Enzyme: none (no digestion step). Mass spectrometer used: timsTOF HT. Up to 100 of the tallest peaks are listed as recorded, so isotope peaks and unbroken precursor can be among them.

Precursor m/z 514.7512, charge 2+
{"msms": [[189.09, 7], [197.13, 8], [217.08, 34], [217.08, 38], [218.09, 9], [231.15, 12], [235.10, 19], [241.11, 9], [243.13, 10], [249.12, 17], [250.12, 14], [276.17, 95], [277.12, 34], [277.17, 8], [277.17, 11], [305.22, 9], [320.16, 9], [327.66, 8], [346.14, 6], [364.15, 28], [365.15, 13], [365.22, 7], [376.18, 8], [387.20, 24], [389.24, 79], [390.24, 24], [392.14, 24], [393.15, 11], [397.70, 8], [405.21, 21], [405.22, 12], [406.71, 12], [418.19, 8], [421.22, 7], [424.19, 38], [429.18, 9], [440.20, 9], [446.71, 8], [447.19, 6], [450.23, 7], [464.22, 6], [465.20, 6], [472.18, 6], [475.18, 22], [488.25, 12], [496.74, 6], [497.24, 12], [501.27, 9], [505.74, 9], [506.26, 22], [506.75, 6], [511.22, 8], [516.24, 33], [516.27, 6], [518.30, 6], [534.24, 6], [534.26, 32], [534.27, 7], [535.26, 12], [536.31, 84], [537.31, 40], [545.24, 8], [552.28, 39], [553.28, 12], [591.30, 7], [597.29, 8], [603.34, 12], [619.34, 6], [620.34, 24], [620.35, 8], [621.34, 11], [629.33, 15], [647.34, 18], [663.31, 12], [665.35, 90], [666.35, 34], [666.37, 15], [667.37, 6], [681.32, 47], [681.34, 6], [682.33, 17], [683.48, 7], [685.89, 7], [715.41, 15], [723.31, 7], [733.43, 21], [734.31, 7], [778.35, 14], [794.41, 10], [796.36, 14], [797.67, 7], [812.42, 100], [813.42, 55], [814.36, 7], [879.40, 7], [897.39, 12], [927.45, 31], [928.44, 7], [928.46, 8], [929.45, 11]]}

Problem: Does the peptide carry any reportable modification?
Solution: No.

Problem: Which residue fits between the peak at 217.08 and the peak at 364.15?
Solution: They sit 147.07 apart, and that matches phenylalanine (F) (residue mass 147.07).

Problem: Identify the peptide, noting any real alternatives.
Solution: TDFEFKEL
Probability correct: 0.99

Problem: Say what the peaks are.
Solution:
189.09 a2
217.08 b2
243.13 y2-H2O
346.14 b3-H2O
364.15 b3
365.15 b3 isotope
387.20 internal EFK-H2O
389.24 y3
390.24 y3 isotope
392.14 internal DFE
393.15 internal DFE isotope
397.70 y6-H2O^2+
405.22 internal EFK
406.71 y6^2+
424.19 internal FEF
440.20 b7-H2O^2+
464.22 y7^2+
475.18 b4-H2O
505.74 precursor-H2O^2+
518.30 y4-H2O
534.26 internal EFKE
535.26 internal EFKE isotope
536.31 y4
537.31 y4 isotope
647.34 y5-H2O
665.35 y5
666.35 y5 isotope
794.41 y6-H2O
812.42 y6
813.42 y6 isotope
879.40 b7-H2O
897.39 b7
927.45 y7

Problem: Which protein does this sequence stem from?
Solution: MOB kinase activator 2 (Mob2, Q8VI63), residues 36 to 43.

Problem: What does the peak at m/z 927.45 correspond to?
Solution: The signal at m/z 927.45 is annotated y7: the last 7 residues (DFEFKEL), charge 1+.

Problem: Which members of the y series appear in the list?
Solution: y3, y4, y5, y6 and y7.